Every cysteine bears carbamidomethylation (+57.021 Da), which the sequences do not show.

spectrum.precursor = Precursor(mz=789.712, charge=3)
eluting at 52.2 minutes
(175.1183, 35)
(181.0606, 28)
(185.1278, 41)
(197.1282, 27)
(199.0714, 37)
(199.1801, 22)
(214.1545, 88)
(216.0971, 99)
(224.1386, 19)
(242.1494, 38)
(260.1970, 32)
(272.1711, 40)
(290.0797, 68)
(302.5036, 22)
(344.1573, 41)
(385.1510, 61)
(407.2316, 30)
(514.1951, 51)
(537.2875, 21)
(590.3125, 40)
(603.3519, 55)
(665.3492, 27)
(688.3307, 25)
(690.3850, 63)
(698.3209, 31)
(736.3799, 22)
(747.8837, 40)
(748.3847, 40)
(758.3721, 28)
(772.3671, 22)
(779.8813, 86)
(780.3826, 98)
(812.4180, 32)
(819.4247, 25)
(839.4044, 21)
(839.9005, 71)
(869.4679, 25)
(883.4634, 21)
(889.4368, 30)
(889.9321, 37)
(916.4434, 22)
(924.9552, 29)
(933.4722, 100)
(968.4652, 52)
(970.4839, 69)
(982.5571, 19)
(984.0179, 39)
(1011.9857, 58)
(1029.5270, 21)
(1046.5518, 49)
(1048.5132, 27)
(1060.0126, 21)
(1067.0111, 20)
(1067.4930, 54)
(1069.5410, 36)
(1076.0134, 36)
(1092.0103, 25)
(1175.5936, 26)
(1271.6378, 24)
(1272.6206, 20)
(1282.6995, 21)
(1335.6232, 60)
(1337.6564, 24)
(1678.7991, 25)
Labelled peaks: y_1 (175.1183) | y_2 (272.1711) | y_4 (537.2875) | y_5 (665.3492) | y_6 (812.4180) | y_7 (883.4634) | y_8 (970.4839) | y_9 (1069.5410) | y_18^2+ (1092.0103) | b_2 (185.1278) | y_18-64^2+ (1060.0126)
What it could be: {"AIEEGINHM[+15.9949]WTVSAFQQHPR": 0.90, "SQQSSAVSDEECNKLISNLEK with an M+1 precursor": 0.05}
Different peptides fit this precursor.
Modified residues: oxidation on M9
Backbone bonds with an ion: 9 of 19
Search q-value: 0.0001
Precursor neutral mass: 2366.114 Da
Residues the ladder does not order: A1-I2, E3-T11, Q17-H18

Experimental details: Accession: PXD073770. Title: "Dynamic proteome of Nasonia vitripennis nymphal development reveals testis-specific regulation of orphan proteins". Sample: Nasonia vitripennis. Proteolysis: trypsin. The experiment used Q Exactive HF as its mass spectrometer.